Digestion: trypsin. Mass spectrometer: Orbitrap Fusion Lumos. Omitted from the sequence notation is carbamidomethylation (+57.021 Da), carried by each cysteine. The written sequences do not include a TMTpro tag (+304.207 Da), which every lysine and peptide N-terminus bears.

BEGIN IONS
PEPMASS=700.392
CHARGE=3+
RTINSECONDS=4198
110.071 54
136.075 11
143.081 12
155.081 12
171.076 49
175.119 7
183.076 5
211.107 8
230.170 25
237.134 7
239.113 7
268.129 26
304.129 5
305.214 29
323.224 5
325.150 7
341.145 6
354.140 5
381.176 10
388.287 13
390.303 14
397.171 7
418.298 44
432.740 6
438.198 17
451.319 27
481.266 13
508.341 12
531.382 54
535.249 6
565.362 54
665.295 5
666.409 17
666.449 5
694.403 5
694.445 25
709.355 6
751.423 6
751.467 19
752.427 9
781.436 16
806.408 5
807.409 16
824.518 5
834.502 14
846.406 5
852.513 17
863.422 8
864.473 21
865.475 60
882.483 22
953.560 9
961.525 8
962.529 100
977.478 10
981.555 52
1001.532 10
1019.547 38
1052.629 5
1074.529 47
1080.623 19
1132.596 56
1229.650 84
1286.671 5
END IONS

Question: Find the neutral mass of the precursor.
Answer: In daltons, 2098.154, from (m/z − 1.00728) × 3.

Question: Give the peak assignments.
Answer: 451.32 [y1 +K], 565.36 [y2 +N], 666.41 [y3 +T], 781.44 [y4 +D], 882.48 [y5 +T], 1019.55 [y6 +H], 418.30 [b1 +L], 531.38 [b2 +L], 694.45 [b3 +Y], 751.47 [b4 +G], 852.51 [b5 +T], 981.56 [b6 +E], 1080.62 [b7 +V], 864.47 [y5-H2O], 432.74 [y5-H2O²⁺], 1001.53 [y6-H2O], 1229.65 [y8-H2O], 834.50 [b5-H2O], 390.30 [a1], 666.45 [a3], 824.52 [a5], 953.56 [a6], 1052.63 [a7], 237.13 [int VH], 239.11 [int HT], 354.14 [int HTD], 110.07 [imm H], 136.08 [imm Y], 305.21 [whole tag]

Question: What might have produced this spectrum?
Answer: LLYGTEVHTDTNK
Probability correct: 99%